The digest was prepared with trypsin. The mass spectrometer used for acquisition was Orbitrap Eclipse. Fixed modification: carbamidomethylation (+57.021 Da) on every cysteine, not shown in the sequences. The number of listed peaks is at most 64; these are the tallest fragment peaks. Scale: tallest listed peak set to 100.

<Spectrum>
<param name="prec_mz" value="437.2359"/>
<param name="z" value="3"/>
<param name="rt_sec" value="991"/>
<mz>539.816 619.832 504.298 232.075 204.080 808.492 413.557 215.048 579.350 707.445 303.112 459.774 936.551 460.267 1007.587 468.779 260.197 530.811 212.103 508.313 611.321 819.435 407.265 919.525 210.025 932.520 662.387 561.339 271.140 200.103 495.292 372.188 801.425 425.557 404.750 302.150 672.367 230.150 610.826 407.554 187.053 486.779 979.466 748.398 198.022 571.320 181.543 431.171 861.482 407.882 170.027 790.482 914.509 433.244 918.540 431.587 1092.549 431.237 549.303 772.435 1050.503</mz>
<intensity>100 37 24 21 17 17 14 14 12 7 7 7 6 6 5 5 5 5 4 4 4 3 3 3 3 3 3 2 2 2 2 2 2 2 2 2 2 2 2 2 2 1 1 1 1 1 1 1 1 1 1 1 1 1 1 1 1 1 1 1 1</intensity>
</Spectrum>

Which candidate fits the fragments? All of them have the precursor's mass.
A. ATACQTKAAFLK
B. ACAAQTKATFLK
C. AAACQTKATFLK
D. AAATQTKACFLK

Final answer: B, ACAAQTKATFLK. Matched ions (b and y): 4 for A, 16 for B, 11 for C and 5 for D.

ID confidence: near certain, 99%
Annotation: 200.10 is internal-AQ, 204.08 is a2+, 230.15 is internal-TK, 232.08 is b2+, 260.20 is y2+, 271.14 is internal-AAQ, 303.11 is b3+, 372.19 is internal-AAQT, 404.75 is y7++, 407.27 is y3+, 413.56 is y11+++, 431.17 is internal-CAAQ, 431.24 is prec-H2O+++, 433.24 is internal-ATFL, 459.77 is y8-H2O++, 460.27 is y8-NH3++, 468.78 is y8++, 495.29 is y9-H2O++, 504.30 is y9++, 508.31 is y4+, 530.81 is y10-H2O++, 539.82 is y10++, 561.34 is y5-H2O+, 579.35 is y5+, 610.83 is y11-H2O++, 611.32 is y11-NH3++, 619.83 is y11++, 707.45 is y6+, 790.48 is y7-H2O+, 808.49 is y7+, 918.54 is y8-H2O+, 919.53 is y8-NH3+, 936.55 is y8+, 1007.59 is y9+, 1050.50 is b10+